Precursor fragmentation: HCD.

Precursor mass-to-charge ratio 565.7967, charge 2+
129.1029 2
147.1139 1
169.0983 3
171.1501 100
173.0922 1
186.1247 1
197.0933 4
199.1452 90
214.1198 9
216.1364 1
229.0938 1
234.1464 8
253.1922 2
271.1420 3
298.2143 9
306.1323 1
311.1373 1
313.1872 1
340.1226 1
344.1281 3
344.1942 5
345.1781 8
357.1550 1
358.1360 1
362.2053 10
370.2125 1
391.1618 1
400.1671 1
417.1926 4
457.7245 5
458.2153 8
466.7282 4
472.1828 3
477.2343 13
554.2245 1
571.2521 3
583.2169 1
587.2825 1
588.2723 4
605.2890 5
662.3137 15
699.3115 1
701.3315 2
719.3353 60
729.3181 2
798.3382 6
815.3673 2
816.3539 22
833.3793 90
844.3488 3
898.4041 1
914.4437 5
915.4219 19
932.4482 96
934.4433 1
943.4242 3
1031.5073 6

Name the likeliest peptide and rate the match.
VVVNGGQDQSK (prob. 0.99)

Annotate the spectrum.
129.1029 -> y1-H2O, 147.1139 -> y1, 171.1501 -> a2, 186.1247 -> internal VN-CO, 199.1452 -> b2, 214.1198 -> internal VN, 216.1364 -> y2-H2O, 229.0938 -> internal NGG, 234.1464 -> y2, 271.1420 -> internal VNG, 298.2143 -> b3, 313.1872 -> internal VVN, 344.1942 -> y3-H2O, 345.1781 -> y3-NH3, 357.1550 -> internal NGGQ, 358.1360 -> internal GGQD, 362.2053 -> y3, 370.2125 -> internal VVNG, 417.1926 -> y8^2, 457.7245 -> y9-H2O^2, 458.2153 -> y9-NH3^2, 466.7282 -> y9^2, 477.2343 -> y4, 587.2825 -> y5-H2O, 605.2890 -> y5, 662.3137 -> y6, 701.3315 -> y7-H2O, 719.3353 -> y7, 815.3673 -> y8-H2O, 816.3539 -> y8-NH3, 833.3793 -> y8, 914.4437 -> y9-H2O, 915.4219 -> y9-NH3, 932.4482 -> y9